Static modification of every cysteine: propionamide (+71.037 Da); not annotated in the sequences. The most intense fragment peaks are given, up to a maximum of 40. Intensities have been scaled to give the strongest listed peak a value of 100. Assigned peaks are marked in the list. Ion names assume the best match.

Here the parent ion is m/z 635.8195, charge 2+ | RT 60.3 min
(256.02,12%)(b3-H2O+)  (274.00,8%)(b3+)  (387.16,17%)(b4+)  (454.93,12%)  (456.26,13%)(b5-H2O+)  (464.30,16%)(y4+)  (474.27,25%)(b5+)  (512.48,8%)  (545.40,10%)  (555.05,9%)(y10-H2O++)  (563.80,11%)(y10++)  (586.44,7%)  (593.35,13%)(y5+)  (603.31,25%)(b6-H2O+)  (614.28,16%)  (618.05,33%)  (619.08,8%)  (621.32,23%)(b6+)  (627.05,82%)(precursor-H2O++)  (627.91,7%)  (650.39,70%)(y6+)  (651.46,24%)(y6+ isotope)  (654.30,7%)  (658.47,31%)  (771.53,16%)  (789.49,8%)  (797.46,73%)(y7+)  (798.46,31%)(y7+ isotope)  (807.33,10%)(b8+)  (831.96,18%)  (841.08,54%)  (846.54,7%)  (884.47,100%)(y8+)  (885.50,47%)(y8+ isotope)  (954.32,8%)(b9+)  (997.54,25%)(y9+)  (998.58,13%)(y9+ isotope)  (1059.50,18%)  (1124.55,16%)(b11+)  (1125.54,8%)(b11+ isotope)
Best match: GSELSFGEFGLK
Reliability: 99%
Molecular formula: C58H87N13O19; Calculated monoisotopic mass: 1269.6241 Da; Backbone bonds with an ion: 9 of 11

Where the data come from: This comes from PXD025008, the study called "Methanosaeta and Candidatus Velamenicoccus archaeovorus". Sample conditions: run type: fraction series; organism: Methanosaeta and Candidatus Velamenicoccus archaeovorus (enrichment culture); material: cells; medium: methanogenic medium with limonene as carbon source; extract: 10 000 S pellet (10kS cells); fraction: gel slice 10. Proteolytic enzyme: trypsin. Acquisition: CID on LTQ Orbitrap Velos. The fragment scans are low resolution (about ±0.5 m/z).